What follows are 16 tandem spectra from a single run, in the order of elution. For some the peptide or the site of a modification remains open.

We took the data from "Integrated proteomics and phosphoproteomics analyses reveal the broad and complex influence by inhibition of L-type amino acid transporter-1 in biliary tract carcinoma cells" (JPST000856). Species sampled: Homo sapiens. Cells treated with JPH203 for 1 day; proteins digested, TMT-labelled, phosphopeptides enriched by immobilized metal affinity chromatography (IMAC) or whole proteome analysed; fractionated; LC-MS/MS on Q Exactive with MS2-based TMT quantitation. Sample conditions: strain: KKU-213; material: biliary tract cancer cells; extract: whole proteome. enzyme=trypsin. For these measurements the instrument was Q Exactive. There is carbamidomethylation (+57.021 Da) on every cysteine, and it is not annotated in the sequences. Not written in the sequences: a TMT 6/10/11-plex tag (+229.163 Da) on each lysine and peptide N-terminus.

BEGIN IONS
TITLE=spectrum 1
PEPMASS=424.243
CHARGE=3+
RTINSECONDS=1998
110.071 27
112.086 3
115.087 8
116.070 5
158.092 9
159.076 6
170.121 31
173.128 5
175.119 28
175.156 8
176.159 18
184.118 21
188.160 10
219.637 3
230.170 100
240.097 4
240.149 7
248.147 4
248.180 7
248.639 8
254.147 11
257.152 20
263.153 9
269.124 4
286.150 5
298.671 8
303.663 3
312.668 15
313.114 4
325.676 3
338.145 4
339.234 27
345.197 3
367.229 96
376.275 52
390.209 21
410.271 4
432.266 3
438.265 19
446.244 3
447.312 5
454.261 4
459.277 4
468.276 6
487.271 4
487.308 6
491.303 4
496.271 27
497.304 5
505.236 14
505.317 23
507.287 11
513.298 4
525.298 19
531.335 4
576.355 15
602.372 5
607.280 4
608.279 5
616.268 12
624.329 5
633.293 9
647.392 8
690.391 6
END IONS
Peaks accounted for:
376.275 y1
505.317 y2
576.355 y3
647.392 y4
367.229 b1
184.118 b1²⁺
496.271 b2
248.639 b2²⁺
624.329 b3
312.668 b3²⁺
487.308 y2-H2O
303.663 b3-H2O²⁺
339.234 a1
468.276 a2
110.071 Imm-H
230.170 whole tag
Top candidate: HEQAAEK
Conf.: 99%
Elemental formula: C49[13C]8H93N13[15N]2O17 | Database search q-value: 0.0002

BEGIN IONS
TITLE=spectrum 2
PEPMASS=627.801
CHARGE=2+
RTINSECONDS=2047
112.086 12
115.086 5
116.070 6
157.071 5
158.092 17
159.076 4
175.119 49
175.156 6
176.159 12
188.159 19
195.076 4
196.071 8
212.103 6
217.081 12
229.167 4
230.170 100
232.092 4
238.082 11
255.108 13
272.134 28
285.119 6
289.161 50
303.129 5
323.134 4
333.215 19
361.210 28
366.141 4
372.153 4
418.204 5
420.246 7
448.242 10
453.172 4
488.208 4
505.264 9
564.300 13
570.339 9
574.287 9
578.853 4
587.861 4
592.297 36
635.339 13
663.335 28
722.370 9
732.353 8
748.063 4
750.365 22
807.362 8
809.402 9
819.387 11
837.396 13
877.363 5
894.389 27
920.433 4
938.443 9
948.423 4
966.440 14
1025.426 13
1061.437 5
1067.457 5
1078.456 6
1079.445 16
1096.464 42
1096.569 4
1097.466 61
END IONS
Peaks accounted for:
175.119 y1
289.161 y2
418.204 y3
807.362 y8
894.389 y9
361.210 b1
448.242 b2
505.264 b3
592.297 b4
663.335 b5
750.365 b6
837.396 b7
966.440 b8
158.092 y1-NH3
272.134 y2-NH3
488.208 y4-NH3
877.363 y9-NH3
574.287 b4-H2O
732.353 b6-H2O
819.387 b7-H2O
948.423 b8-H2O
333.215 a1
420.246 a2
564.300 a4
635.339 a5
722.370 a6
809.402 a7
938.443 a8
159.076 internal-SA
217.081 internal-SE
232.092 internal-SGS
303.129 internal-SGSA
112.086 Imm-R-NH3
230.170 whole tag
Top candidate: MSGSASSENR
Conf.: 99%
Elemental formula: C45[13C]4H84N15[15N]O20S | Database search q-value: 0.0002

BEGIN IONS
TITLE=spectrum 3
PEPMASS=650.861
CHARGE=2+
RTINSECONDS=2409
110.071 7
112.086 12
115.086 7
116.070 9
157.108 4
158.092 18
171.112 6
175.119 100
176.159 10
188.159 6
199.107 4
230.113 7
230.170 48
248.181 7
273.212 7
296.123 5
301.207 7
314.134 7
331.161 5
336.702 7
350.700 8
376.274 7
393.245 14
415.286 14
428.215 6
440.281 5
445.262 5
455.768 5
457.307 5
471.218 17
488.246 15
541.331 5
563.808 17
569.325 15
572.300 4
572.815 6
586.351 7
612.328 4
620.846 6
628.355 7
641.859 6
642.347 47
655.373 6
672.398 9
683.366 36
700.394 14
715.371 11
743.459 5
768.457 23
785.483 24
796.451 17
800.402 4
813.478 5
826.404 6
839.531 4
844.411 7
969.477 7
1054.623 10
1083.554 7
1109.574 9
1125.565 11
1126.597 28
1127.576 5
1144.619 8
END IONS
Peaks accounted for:
175.119 y1
488.246 y4
715.371 y6
844.411 y7
301.207 b1
457.307 b2
586.351 b3
700.394 b4
350.700 b4²⁺
813.478 b5
455.768 b6²⁺
1126.597 b8
563.808 b8²⁺
157.108 y1-H2O
158.092 y1-NH3
471.218 y4-NH3
826.404 y7-H2O
440.281 b2-NH3
569.325 b3-NH3
683.366 b4-NH3
796.451 b5-NH3
1109.574 b8-NH3
273.212 a1
672.398 a4
785.483 a5
641.859 precursor-H2O²⁺
642.347 precursor-NH3²⁺
171.112 internal-PT-CO
199.107 internal-PT
296.123 internal-PTD-H2O
314.134 internal-PTD
112.086 Imm-R-NH3
230.170 whole tag
Top candidate: ARENIPTDR
Conf.: 99%
Elemental formula: C51[13C]4H94N17[15N]O18 | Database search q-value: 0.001

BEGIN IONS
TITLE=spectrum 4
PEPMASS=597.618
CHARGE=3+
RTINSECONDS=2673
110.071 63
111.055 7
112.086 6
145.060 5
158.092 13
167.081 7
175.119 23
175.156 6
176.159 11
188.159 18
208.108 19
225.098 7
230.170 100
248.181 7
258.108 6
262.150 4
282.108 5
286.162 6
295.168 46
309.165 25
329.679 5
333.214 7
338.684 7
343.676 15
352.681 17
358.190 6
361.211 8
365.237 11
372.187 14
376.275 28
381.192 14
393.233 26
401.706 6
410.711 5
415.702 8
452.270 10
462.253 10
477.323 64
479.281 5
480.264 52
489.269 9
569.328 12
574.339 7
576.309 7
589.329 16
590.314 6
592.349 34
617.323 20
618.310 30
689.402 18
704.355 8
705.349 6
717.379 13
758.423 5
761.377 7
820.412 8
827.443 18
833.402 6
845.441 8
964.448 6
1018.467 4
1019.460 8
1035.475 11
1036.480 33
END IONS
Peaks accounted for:
376.275 y1
477.323 y2
592.349 y3
689.402 y4
393.233 b1
480.264 b2
617.323 b3
309.165 b3²⁺
704.355 b4
352.681 b4²⁺
761.377 b5
381.192 b5²⁺
574.339 y3-H2O
758.423 y5-H3PO4
462.253 b2-H2O
343.676 b4-H2O²⁺
372.187 b5-H2O²⁺
415.702 b6-H2O²⁺
365.237 a1
452.270 a2
589.329 a3
145.060 internal-SG
225.098 internal-SH
110.071 Imm-H
230.170 whole tag
Top candidate: YSHSGSSS(ph)PDTK
Conf.: 55%
Other candidates: YSHSGS(ph)SSPDTK (prob. 35%); YSHSGSS(ph)SPDTK (prob. 5%)
These differ only in where the modification sits.

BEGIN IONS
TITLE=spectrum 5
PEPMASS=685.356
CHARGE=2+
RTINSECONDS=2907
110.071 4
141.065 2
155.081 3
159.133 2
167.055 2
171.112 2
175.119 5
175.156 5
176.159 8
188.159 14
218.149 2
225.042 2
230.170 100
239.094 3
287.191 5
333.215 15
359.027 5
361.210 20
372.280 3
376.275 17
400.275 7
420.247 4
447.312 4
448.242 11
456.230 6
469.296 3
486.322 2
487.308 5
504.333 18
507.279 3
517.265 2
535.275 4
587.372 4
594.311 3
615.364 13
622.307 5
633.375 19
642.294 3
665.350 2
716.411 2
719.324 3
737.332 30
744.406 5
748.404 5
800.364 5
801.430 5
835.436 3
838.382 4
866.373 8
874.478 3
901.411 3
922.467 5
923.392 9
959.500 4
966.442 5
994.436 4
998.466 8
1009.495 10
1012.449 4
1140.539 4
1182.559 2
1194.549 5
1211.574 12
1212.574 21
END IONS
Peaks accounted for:
376.275 y1
447.312 y2
504.333 y3
633.375 y4
748.404 y5
835.436 y6
922.467 y7
1009.495 y8
361.210 b1
448.242 b2
535.275 b3
622.307 b4
737.332 b5
866.373 b6
923.392 b7
994.436 b8
486.322 y3-H2O
487.308 y3-NH3
615.364 y4-H2O
517.265 b3-H2O
719.324 b5-H2O
333.215 a1
420.247 a2
507.279 a3
594.311 a4
838.382 a6
966.442 a8
230.170 whole tag
Top candidate: MSSSDEGAK
Conf.: 99%
Elemental formula: C50[13C]8H98N12[15N]2O21S | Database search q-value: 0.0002

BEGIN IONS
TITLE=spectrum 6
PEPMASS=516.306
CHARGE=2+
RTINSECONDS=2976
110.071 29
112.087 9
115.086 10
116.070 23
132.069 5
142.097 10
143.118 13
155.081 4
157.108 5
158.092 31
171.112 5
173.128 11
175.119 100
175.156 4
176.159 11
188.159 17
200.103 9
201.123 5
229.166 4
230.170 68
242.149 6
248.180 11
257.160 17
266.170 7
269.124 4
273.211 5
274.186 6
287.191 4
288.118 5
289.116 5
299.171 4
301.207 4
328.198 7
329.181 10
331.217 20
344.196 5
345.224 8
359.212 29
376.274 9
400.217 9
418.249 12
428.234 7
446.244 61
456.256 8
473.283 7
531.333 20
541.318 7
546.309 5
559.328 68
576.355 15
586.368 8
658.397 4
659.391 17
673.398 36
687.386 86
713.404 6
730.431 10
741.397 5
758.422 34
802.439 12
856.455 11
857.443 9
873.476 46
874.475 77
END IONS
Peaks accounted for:
175.119 y1
274.186 y2
345.224 y3
473.283 y4
586.368 y5
673.398 y6
359.212 b1
446.244 b2
559.328 b3
687.386 b4
758.422 b5
157.108 y1-H2O
158.092 y1-NH3
257.160 y2-NH3
328.198 y3-NH3
456.256 y4-NH3
428.234 b2-H2O
541.318 b3-H2O
741.397 b5-NH3
331.217 a1
418.249 a2
531.333 a3
659.391 a4
730.431 a5
143.118 internal-AV-CO
171.112 internal-AV
173.128 internal-SI-CO
200.103 internal-QA
201.123 internal-SI
242.149 internal-IQ
299.171 internal-QAV
329.181 internal-SIQ
400.217 internal-SIQA
112.087 Imm-R-NH3
230.170 whole tag
Top candidate: ESIQAVR
Conf.: 99%
Elemental formula: C41[13C]4H79N12[15N]O14 | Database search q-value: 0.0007

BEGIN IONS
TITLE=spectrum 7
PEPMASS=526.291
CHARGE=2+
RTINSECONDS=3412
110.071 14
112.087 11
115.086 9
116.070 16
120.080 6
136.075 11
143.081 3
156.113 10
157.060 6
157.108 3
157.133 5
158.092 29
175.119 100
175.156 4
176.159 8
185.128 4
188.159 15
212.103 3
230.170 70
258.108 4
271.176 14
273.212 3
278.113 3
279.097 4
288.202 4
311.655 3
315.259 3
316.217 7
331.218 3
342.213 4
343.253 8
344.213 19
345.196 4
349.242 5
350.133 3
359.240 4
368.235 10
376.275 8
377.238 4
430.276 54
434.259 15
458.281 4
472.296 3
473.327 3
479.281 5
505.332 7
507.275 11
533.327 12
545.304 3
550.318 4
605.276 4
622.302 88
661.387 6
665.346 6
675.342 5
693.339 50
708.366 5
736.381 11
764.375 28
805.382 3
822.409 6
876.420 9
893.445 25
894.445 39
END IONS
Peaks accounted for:
175.119 y1
288.202 y2
359.240 y3
430.276 y4
545.304 y5
708.366 y6
344.213 b1
507.275 b2
622.302 b3
693.339 b4
764.375 b5
157.108 y1-H2O
158.092 y1-NH3
271.176 y2-NH3
342.213 y3-NH3
605.276 b3-NH3
316.217 a1
479.281 a2
665.346 a4
736.381 a5
115.086 internal-AA-CO
143.081 internal-AA
157.133 internal-AL-CO
185.128 internal-AL
258.108 internal-DAA
279.097 internal-YD
350.133 internal-YDA
112.087 Imm-R-NH3
136.075 Imm-Y
230.170 whole tag
Top candidate: NYDAALR
Conf.: 99%
Elemental formula: C43[13C]4H75N12[15N]O14 | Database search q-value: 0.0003

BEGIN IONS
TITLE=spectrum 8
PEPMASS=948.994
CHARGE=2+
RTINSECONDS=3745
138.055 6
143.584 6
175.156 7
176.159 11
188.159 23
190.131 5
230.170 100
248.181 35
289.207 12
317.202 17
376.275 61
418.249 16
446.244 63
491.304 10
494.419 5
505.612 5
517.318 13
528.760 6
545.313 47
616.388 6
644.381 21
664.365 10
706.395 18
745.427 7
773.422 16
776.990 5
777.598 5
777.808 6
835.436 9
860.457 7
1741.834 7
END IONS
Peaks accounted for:
376.275 y1
491.304 y2
706.395 y4
835.436 y5
317.202 b1
446.244 b2
545.313 b3
644.381 b4
773.422 b5
860.457 b6
289.207 a1
418.249 a2
517.318 a3
616.388 a4
745.427 a5
230.170 whole tag
Top candidate: SEVVESTTESQDK
Conf.: 99%
Elemental formula: C73[13C]8H135N17[15N]2O32 | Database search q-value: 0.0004

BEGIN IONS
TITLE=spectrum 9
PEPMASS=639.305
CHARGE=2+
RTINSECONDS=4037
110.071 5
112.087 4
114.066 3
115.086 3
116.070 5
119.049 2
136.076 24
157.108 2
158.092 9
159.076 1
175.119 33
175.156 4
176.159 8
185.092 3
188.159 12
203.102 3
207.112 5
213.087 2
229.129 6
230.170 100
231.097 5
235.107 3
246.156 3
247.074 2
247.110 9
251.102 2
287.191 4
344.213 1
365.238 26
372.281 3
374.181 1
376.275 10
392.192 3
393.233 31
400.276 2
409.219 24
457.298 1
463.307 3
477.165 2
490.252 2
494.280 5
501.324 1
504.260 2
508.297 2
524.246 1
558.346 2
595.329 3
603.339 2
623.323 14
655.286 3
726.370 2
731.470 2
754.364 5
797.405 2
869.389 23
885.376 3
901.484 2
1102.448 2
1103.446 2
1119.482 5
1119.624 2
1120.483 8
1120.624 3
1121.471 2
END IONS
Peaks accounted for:
175.119 y1
246.156 y2
409.219 y3
524.246 y4
655.286 y5
885.376 y7
393.233 b1
494.280 b2
623.323 b3
754.364 b4
869.389 b5
157.108 y1-H2O
158.092 y1-NH3
229.129 y2-NH3
392.192 y3-NH3
365.238 a1
595.329 a3
726.370 a4
203.102 internal-TE-CO
207.112 internal-YA-CO
213.087 internal-TE-H2O
231.097 internal-TE
235.107 internal-YA
247.074 internal-MD
477.165 internal-TEMD
112.087 Imm-R-NH3
136.076 Imm-Y
230.170 whole tag
Top candidate: YTEMDYAR
Conf.: 99%
Elemental formula: C53[13C]4H85N12[15N]O18S | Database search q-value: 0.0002

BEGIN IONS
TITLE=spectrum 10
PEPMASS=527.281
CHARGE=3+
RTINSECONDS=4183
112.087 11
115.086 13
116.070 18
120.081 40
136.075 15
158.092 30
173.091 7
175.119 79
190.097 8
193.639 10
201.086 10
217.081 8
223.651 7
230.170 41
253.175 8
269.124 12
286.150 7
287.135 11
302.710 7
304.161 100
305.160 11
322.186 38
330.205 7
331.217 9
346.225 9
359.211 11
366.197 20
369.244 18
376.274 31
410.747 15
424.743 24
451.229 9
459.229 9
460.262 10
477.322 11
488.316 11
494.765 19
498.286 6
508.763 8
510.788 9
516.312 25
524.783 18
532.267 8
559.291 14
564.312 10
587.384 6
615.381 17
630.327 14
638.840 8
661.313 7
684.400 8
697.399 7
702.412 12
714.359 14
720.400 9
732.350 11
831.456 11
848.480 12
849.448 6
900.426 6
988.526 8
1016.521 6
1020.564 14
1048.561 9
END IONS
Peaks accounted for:
175.119 y1
304.161 y2
532.267 y4
661.313 y5
732.350 y6
193.639 b1²⁺
848.480 b5
424.743 b5²⁺
460.262 b6²⁺
1048.561 b7
524.783 b7²⁺
638.840 b9²⁺
158.092 y1-NH3
286.150 y2-H2O
287.135 y2-NH3
516.312 b2-NH3
615.381 b3-NH3
702.412 b4-NH3
831.456 b5-NH3
630.327 b9-NH3²⁺
1020.564 a7
173.091 internal-EA-CO
201.086 internal-EA
217.081 internal-SE
112.087 Imm-R-NH3
120.081 Imm-F
230.170 whole tag
Top candidate: RFVSEAELDER
Conf.: 99%
Elemental formula: C65[13C]4H111N18[15N]O23 | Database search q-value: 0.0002

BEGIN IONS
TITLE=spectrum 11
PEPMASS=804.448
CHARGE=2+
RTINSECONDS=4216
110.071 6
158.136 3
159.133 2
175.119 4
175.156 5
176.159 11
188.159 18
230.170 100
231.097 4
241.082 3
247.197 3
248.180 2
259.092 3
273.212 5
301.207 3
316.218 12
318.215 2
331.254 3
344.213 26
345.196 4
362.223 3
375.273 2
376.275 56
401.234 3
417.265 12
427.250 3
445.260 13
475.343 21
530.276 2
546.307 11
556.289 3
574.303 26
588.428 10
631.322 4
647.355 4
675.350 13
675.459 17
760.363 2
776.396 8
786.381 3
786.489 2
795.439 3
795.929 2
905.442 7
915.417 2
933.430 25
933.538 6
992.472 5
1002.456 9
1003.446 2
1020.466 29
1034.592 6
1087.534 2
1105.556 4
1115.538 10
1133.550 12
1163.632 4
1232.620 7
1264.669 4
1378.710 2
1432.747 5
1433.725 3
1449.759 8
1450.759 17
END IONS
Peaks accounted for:
376.275 y1
475.343 y2
588.428 y3
675.459 y4
933.538 y6
1034.592 y7
1163.632 y8
1264.669 y9
344.213 b1
445.260 b2
574.303 b3
675.350 b4
933.430 b6
1020.466 b7
1133.550 b8
1232.620 b9
786.489 y5-H2O
427.250 b2-H2O
556.289 b3-H2O
786.381 b5-H2O
915.417 b6-H2O
1002.456 b7-H2O
1003.446 b7-NH3
1115.538 b8-H2O
316.218 a1
417.265 a2
546.307 a3
647.355 a4
905.442 a6
992.472 a7
1105.556 a8
795.439 precursor-H2O²⁺
795.929 precursor-NH3²⁺
231.097 internal-TE
241.082 internal-EE-H2O
259.092 internal-EE
230.170 whole tag
Top candidate: NTETEESLVK
Conf.: 99%
Elemental formula: C63[13C]8H120N14[15N]2O25 | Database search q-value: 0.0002

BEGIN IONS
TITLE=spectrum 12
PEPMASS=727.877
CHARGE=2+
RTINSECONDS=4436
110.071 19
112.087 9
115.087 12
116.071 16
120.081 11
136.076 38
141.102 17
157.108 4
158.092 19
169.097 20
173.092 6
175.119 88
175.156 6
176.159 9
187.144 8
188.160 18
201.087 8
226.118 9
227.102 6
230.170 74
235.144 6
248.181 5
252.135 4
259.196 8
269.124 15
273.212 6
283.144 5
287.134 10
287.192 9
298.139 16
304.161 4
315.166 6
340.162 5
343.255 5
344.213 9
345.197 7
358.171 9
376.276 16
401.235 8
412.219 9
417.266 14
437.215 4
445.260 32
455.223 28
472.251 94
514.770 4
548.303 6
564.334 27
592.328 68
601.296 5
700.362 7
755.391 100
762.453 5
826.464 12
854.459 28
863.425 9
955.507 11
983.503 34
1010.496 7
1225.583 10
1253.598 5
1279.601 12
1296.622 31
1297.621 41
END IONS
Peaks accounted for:
175.119 y1
304.161 y2
472.251 y4
601.296 y5
700.362 y6
863.425 y7
1010.496 y8
287.192 b1
344.213 b2
445.260 b3
592.328 b4
755.391 b5
854.459 b6
983.503 b7
157.108 y1-H2O
158.092 y1-NH3
287.134 y2-NH3
358.171 y3-NH3
455.223 y4-NH3
259.196 a1
417.266 a3
564.334 a4
826.464 a6
955.507 a7
141.102 internal-PA-CO
169.097 internal-PA
173.092 internal-AE-CO
201.087 internal-AE
227.102 internal-EP
298.139 internal-EPA
112.087 Imm-R-NH3
120.081 Imm-F
136.076 Imm-Y
230.170 whole tag
Top candidate: GGTFYVEPAER
Conf.: 99%
Elemental formula: C63[13C]4H100N15[15N]O20 | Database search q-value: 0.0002

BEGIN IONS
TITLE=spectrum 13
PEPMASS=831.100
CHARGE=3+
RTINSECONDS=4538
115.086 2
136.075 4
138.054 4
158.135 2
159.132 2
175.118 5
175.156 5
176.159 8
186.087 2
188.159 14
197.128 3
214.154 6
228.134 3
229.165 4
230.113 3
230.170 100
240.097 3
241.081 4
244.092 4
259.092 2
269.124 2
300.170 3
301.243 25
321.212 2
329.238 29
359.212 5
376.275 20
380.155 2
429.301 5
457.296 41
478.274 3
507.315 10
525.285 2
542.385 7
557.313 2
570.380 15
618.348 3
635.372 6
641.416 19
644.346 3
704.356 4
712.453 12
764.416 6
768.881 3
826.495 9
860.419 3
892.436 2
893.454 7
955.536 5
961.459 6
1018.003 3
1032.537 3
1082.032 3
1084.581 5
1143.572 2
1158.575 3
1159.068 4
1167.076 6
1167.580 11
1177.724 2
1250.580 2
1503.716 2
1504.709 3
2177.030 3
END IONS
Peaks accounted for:
376.275 y1
507.315 y2
635.372 y3
764.416 y4
893.454 y5
525.285 y6²⁺
704.356 y9²⁺
768.881 y10²⁺
961.459 y14²⁺
1018.003 y15²⁺
1082.032 y16²⁺
329.238 b1
457.296 b2
570.380 b3
641.416 b4
712.453 b5
826.495 b6
955.536 b7
1084.581 b8
618.348 y3-NH3
1032.537 y6-NH3
301.243 a1
429.301 a2
542.385 a3
186.087 internal-AN
230.113 internal-TQ
241.081 internal-EE-H2O
244.092 internal-NE
259.092 internal-EE
230.170 whole tag
Top candidate: VQIAANEETQEREEQMK
Conf.: 99%
Elemental formula: C98[13C]8H177N27[15N]2O37S | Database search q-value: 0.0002

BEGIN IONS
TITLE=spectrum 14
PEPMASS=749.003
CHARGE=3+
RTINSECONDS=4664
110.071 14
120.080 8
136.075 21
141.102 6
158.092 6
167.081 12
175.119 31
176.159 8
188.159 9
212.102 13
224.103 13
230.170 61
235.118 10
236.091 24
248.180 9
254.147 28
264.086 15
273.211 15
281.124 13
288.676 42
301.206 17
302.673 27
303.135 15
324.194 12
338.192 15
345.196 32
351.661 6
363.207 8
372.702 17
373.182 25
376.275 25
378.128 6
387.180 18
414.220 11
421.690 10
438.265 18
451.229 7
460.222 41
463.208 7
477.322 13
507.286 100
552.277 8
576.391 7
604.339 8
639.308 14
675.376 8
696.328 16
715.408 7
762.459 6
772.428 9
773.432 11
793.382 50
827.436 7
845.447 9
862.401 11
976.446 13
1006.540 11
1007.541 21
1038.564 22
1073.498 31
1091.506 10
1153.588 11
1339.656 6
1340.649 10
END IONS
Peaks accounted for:
175.119 y1
451.229 y3
552.277 y4
639.308 y5
696.328 y6
793.382 y7
301.206 b1
438.265 b2
303.135 b3²⁺
351.661 b4²⁺
387.180 b5²⁺
158.092 y1-NH3
862.401 y8-H3PO4
976.446 y9-H3PO4
1073.498 y10-H3PO4
507.286 b3-H3PO4
254.147 b3-H3PO4²⁺
604.339 b4-H3PO4
302.673 b4-H3PO4²⁺
675.376 b5-H3PO4
338.192 b5-H3PO4²⁺
421.690 b6-H2O²⁺
273.211 a1
212.102 internal-PN
110.071 Imm-H
120.080 Imm-F
230.170 whole tag
Top candidate: AHS(ph)PASTLPNS(ph)PGSTFER
Conf.: 85%
Other candidates: AHS(ph)PAS(ph)TLPNSPGSTFER (prob. 15%)
These differ only in where the modification sits.
Elemental formula: C87[13C]4H144N25[15N]O36P2

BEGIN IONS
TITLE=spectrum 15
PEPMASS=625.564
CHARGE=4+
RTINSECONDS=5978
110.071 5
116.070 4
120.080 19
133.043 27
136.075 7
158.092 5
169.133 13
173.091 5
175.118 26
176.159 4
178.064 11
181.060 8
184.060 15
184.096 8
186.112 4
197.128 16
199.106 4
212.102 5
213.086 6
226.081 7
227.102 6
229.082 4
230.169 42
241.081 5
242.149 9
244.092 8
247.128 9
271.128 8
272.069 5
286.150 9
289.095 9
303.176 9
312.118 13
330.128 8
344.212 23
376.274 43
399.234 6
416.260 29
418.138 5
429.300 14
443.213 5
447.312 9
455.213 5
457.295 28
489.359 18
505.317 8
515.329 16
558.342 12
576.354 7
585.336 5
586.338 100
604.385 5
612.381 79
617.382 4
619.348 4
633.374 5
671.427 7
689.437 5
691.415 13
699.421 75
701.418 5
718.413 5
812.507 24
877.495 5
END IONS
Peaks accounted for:
175.118 y1
303.176 y2
416.260 y3
515.329 y4
612.381 y5
344.212 b1
457.295 b2
586.338 b3
699.421 b4
812.507 b5
158.092 y1-NH3
286.150 y2-NH3
399.234 y3-NH3
429.300 a2
558.342 a3
671.427 a4
169.133 internal-PV-CO
197.128 internal-PV
213.086 internal-DP
226.081 internal-EN-H2O
242.149 internal-LQ
244.092 internal-EN
289.095 internal-CQ
418.138 internal-CQE
133.043 Imm-C(cam)
230.169 whole tag
Top candidate: NIELICQENEGENDPVLQR
Conf.: 99%
Elemental formula: C101[13C]4H172N29[15N]O38S | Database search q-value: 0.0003

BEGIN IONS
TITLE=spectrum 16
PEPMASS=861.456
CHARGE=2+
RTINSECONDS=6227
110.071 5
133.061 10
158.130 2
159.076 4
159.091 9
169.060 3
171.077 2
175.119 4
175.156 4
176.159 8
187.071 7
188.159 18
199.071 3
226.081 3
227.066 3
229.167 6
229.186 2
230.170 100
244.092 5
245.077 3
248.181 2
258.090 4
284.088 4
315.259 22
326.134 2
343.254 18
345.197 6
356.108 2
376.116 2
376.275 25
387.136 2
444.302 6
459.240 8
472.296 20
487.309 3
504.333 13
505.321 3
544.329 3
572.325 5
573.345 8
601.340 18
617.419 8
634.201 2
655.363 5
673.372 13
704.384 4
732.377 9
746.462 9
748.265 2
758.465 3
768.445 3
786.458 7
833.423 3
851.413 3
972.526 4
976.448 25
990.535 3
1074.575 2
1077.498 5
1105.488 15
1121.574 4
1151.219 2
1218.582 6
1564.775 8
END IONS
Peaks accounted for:
376.275 y1
504.333 y2
617.419 y3
746.462 y4
990.535 y6
1121.574 y7
343.254 b1
472.296 b2
601.340 b3
732.377 b4
976.448 b6
1105.488 b7
1218.582 b8
487.309 y2-NH3
972.526 y6-H2O
315.259 a1
444.302 a2
573.345 a3
704.384 a4
1077.498 a7
227.066 internal-ED-H2O
245.077 internal-ED
376.116 internal-MED
230.170 whole tag
Top candidate: IEEMEDELQK
Conf.: 99%
Elemental formula: C68[13C]8H126N14[15N]2O26S | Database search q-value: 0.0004